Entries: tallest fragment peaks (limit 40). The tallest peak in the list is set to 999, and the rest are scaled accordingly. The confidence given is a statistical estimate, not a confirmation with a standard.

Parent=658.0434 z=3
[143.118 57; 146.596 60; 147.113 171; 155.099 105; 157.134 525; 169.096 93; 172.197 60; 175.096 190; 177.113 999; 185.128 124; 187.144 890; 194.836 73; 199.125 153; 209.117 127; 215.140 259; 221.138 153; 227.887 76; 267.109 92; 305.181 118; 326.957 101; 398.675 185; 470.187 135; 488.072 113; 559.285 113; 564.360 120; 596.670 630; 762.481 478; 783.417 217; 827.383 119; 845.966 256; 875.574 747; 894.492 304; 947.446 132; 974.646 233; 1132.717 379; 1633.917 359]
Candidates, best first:
* AIPGN(+0.98)EASVSAVLNFLIKK	fair, 80%
Peak annotations: 147.113: y1, 157.134: a2, 185.128: b2, 470.187: PGN(+0.98)EA internal, 596.670: y17³⁺, 762.481: y6, 845.966: y16²⁺, 875.574: y7, 894.492: y17²⁺, 974.646: y8, 1132.717: y10, 1633.917: y15

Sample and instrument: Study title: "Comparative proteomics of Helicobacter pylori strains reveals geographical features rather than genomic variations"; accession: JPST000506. Bacterial cell lysates digested with trypsin, with phosphopeptide analysis; LC-MS/MS on Q Exactive and TripleTOF 5600 instruments. The proteins underwent trypsin digestion.